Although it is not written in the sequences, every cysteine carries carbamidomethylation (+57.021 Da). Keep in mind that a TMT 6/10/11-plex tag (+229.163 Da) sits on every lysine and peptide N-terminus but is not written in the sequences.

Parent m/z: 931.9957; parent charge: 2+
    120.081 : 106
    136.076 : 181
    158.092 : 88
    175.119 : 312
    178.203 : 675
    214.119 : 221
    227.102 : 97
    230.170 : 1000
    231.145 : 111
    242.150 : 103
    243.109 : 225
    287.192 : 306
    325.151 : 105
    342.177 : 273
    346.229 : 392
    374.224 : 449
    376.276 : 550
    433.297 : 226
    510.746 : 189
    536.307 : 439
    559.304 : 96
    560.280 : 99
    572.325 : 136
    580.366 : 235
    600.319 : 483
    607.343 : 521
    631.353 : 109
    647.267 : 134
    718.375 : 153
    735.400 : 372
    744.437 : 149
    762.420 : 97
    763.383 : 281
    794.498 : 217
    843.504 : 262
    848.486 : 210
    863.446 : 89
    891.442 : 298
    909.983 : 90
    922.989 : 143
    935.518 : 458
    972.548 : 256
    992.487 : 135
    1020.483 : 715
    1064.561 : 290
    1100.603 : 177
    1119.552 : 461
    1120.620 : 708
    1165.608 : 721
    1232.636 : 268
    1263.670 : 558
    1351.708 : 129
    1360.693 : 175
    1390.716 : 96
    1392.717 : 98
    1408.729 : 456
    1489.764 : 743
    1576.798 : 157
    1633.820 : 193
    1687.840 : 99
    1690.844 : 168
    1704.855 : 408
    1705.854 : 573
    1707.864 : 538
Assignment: GSPEYQEVLQQVTR
Reliability: near certain, 99%
Next best: nothing close
Elemental formula: C78[13C]4H132N21[15N]O27
Calculated monoisotopic mass: 1861.9737 Da
Precursor error: +1.7 ppm
Explained intensity: 46%
Backbone bonds with an ion: 11 of 13
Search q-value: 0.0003
Protein match: Arylsulfatase G (Arsg, Q3TYD4)
Position in protein: 471-484
Protein's organism: Mus musculus
Residues whose order the peaks leave open: Q11-T13
Explained peaks:
whole tag	230.170
y12	1489.764
b7	1020.483
y10	1263.670
b4	600.319
b8	1119.552
b2	374.224
a2	346.229
y1	175.119
b1	287.192
b6	891.442
b5	763.383
b9	1232.636
y7	843.504
y8	972.548
Imm-Y	136.076
y9	1100.603
b10	1360.693
y13	1576.798
y6	744.437
prec-H2O++	922.989
a4	572.325
a7	992.487
internal PEYQE	647.267
y5	631.353
y11	1392.717
a6	863.446
y1-NH3	158.092

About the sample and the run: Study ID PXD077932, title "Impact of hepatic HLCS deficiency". The sample was sourced from Mus musculus. Proteins were digested with trypsin. These are HCD spectra acquired on Orbitrap Fusion Lumos.